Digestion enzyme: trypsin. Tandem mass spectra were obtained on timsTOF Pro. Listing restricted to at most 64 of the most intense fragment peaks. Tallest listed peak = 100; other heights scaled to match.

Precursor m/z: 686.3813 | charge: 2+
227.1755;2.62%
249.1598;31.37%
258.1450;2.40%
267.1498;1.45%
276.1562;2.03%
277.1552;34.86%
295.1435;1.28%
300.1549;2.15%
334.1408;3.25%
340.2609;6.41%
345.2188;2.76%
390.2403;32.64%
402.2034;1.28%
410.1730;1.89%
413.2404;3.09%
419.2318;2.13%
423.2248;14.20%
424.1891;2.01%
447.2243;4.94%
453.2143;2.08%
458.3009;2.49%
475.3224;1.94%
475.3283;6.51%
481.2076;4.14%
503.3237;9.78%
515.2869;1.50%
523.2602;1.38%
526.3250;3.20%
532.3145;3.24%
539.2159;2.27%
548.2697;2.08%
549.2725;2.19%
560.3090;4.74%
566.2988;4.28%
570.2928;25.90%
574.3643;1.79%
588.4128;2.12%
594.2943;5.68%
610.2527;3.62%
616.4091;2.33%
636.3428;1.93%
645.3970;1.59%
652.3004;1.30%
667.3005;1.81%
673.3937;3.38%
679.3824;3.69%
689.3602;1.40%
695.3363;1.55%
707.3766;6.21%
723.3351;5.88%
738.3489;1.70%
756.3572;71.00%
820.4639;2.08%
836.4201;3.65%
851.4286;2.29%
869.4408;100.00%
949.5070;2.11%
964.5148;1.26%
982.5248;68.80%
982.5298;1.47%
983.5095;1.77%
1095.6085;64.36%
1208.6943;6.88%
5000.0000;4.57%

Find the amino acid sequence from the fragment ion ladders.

The precursor, m/z 686.3813 with charge state 2+, has neutral mass 1370.748 Da.

y series read C-terminus first; origin at water plus a proton (19.018):
y2 276.1562: +257.1384 = a gap (could be E + K, or R + T, in either order)
y3 423.2248: +147.0686 = F
y4 570.2928: +147.0680 = F
y 756.3572: +186.0644 = a gap (could be W, or A + D, or E + G, in either order)
y 869.4408: +113.0836 = L/I
y 982.5248: +113.0840 = L/I
y 1095.6085: +113.0837 = L/I
y 1208.6943: +113.0858 = L/I
What is left from the last y ion to MH+: 163.06 = Y

The b-ion series, read from the N-terminus, with a start of 1.007 (one proton):
b2 277.1552: +276.1479 = a gap (could be L/I + Y, in either order)
b3 390.2403: +113.0851 = L/I
b4 503.3237: +113.0834 = L/I
b5 616.4091: +113.0854 = L/I

The steps fix YLLLL[186.0644]FF[257.1384], where a mass stands for residues that they leave open. I and L are not distinguished.

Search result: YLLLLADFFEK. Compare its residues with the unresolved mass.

AD weighs 186.064, for the gap of 186.0644.
EK weighs 257.138, for the gap of 257.1384.
Whole peptide: calculated 1370.749 Da, measured 1370.748.

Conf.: 0.99
Peak labels: 227.18 = int LL, 249.16 = a2, 258.15 = y2-H2O, 267.15 = int FF-CO, 276.16 = y2, 277.16 = b2, 295.14 = int FF, 300.15 = int LAD, 334.14 = int ADF, 340.26 = int LLL, 390.24 = b3, 410.17 = int DFF, 413.24 = int LLAD, 423.22 = y3, 424.19 = int FFE, 447.22 = int LADF, 475.33 = a4, 481.21 = int ADFF, 503.32 = b4, 539.22 = int DFFE, 570.29 = y4, 588.41 = a5, 616.41 = b5, 738.35 = y6-H2O, 756.36 = y6, 851.43 = y7-H2O, 869.44 = y7, 964.51 = y8-H2O, 982.52 = y8, 1095.61 = y9, 1208.69 = y10